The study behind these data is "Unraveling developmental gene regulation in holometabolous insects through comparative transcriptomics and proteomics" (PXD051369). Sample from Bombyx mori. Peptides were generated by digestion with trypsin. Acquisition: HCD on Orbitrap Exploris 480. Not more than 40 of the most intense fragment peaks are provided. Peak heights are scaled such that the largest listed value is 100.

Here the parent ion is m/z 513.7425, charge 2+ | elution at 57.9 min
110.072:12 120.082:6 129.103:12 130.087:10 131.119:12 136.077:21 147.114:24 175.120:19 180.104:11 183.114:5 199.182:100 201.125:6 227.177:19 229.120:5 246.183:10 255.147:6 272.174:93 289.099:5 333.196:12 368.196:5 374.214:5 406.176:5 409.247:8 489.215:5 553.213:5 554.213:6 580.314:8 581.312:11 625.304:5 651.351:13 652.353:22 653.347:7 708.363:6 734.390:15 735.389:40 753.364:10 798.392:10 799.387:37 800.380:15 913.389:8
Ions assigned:
147.114 → y1+
136.077 → Y immonium
129.103 → y1-H2O+
333.196 → y2+
753.364 → y6+
130.087 → y1-NH3+
913.389 → y7+
625.304 → y4+
Assignment: LC[Carbamidomethyl]GAYEWK
P(correct): 0.90
PTMs: carbamidomethylation on C2 | Theoretical neutral mass: 1025.4641 Da | Intensity explained: 16% | Bonds covered: 5 of 7
Probably mixed in: LIM[Oxidation]AGNYVK (2+, m/z 512.78): b2+ 227.177, y2+ 246.183, b3+ 374.214, y3+ 409.247, y5+ 580.314, y6+ 651.351, y7+ 798.392